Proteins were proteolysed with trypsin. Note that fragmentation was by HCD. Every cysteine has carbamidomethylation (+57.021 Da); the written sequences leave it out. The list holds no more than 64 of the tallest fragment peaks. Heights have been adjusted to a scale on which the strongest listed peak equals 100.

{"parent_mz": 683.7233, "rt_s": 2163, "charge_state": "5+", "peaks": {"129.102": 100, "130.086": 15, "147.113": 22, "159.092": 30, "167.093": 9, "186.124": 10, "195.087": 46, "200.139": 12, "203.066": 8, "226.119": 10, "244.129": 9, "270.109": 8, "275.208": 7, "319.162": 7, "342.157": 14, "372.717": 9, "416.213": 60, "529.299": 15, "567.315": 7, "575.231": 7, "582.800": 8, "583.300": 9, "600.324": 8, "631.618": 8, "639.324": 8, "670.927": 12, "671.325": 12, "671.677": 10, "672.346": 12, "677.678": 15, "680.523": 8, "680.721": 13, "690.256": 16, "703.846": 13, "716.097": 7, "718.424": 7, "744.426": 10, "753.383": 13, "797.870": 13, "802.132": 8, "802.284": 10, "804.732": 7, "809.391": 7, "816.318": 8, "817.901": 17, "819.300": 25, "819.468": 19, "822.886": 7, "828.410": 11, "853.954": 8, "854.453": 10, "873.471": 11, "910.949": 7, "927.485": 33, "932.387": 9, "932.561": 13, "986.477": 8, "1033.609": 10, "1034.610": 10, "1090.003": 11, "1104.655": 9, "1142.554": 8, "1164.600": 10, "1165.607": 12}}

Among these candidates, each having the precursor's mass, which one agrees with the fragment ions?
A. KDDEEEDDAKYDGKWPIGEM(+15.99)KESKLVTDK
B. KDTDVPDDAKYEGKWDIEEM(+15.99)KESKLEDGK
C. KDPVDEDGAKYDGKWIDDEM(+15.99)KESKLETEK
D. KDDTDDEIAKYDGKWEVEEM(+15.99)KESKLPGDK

Answer: D
Matched b and y ions: 2 for A, 3 for B, 2 for C and 21 for D.

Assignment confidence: almost certain, 99%
Matched peaks:
y1-H2O: 129.102
y1-NH3: 130.086
y1: 147.113
immonium W: 159.092
int. GK: 186.124
int. AK: 200.139
b2-H2O: 226.119
b2: 244.129
int. PGD: 270.109
y3: 319.162
y7++: 372.717
y4: 416.213
y5: 529.299
b5: 575.231
y11++: 639.324
precursor-CH4SO^5: 670.927
b6: 690.256
y12++: 703.846
y7: 744.426
y13++: 753.383
b14++: 797.870
y20+++: 804.732
y14-NH3++: 809.391
y14++: 817.901
b7: 819.300
y21+++: 828.410
y8: 873.471
y15++: 910.949
b8: 932.387
y19++: 1142.554